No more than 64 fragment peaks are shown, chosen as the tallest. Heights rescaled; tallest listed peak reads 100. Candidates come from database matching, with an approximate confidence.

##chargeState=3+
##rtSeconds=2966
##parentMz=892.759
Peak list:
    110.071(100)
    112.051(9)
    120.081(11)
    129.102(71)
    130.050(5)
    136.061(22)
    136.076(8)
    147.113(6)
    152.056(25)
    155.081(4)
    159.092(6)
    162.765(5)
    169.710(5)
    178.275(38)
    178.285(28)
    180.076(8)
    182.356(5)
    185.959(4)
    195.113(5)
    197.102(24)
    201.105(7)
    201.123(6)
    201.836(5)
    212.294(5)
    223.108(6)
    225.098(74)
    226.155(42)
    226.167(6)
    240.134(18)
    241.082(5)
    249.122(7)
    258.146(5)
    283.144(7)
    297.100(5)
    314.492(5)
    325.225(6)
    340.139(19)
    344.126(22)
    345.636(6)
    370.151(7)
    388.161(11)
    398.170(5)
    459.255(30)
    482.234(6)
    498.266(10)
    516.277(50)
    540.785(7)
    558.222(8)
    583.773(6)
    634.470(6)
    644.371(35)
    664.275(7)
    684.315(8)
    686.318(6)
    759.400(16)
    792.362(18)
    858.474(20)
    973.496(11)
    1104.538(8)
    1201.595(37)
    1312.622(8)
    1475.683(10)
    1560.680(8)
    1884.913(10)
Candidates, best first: {"HSYFEKPKVDDEPMDVDKGPGSAK": "99%"}
Elemental formula: C117H178N30O40S | Calculated monoisotopic mass: 2675.2537 Da | Explained intensity: 72% | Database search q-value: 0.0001 | Residues the ladder does not order: H1-S2, F4-E5, P7-V9, D10-E12, P20-A23
Fragment matches: {"110.07": "Imm-H", "120.08": "Imm-F", "129.10": "y1-H2O", "136.08": "Imm-Y", "147.11": "y1", "155.08": "internal-GP", "197.10": "a2", "201.12": "y2-NH3", "225.10": "b2", "226.16": "internal-KP", "240.13": "internal-EK-H2O", "258.15": "internal-EK", "325.23": "internal-PKV", "344.13": "internal-PMD", "370.15": "b3-H2O", "388.16": "b3", "398.17": "internal-SYF", "459.26": "y5", "498.27": "y6-H2O", "516.28": "y6", "558.22": "internal-PMDVD", "644.37": "y7", "664.28": "b5", "686.32": "internal-PMDVDK", "759.40": "y8", "792.36": "b6", "858.47": "y9", "973.50": "y10", "1104.54": "y11", "1201.60": "y12", "1312.62": "y13-H2O", "1475.68": "b12", "1560.68": "y15", "1884.91": "y18"}

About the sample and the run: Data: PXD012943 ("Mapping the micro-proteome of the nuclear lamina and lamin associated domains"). Source species: Mus musculus. Protease for the digest: trypsin. For these measurements the instrument was LTQ Orbitrap and fragmentation was done by HCD.